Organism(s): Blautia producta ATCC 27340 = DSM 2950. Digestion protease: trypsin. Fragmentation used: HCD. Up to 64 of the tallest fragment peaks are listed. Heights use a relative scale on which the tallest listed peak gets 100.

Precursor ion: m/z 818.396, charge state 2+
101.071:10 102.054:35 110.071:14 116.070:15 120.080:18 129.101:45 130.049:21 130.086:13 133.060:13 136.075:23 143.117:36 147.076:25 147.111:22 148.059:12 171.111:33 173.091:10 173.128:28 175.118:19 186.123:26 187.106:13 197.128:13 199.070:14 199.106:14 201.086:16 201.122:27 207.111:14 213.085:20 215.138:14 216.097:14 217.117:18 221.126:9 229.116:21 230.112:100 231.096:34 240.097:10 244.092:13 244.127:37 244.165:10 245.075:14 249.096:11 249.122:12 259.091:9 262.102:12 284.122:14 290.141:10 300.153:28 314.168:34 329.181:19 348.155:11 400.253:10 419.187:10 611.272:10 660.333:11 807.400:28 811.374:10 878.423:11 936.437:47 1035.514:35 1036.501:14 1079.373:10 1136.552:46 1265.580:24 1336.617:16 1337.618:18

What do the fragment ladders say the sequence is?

The neutral mass calculated from the precursor m/z 818.396 and charge 2+ is 1634.777 Da.

y ions in order from the C-terminus, measured from water plus a proton (19.018):
y1 175.118: +156.100 = R
y2 290.141: +115.023 = D
y3 419.187: +129.046 = E
y5 660.333: +241.146 = tentatively L/I + Q, order unknown
y6 807.400: +147.067 = F
y7 936.437: +129.037 = E
y8 1035.514: +99.077 = V
y9 1136.552: +101.038 = T
y10 1265.580: +129.028 = E
y11 1336.617: +71.037 = A
Remaining mass between the last y ion and MH+: 299.17 = tentatively L/I + W, order unknown

b fragments, read from the N-terminus, starting with one proton (1.007):
b2 171.111: +170.104 = tentatively A + V, or G + L/I, order unknown
b3 300.153: +129.042 = E

Putting the steps together: [gap 170.104]EAETVEF[gap 241.146]EDR. This is not a full sequence.

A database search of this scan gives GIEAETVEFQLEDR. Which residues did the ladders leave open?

Gap 170.104 -> GI (170.106)
Gap 241.146 -> QL (241.143)
Whole peptide: calculated 1634.779 Da, measured 1634.777.

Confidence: confident
Fragment ions:
mz,ion
101.071,imm(Q)
102.054,imm(E)
120.080,imm(F)
143.117,a2
171.111,b2
175.118,y1
290.141,y2
300.153,b3
314.168,int IEA
419.187,y3
660.333,y5
807.400,y6
811.374,b8-H2O
936.437,y7
1035.514,y8
1136.552,y9
1265.580,y10
1336.617,y11
1337.618,y11 isotope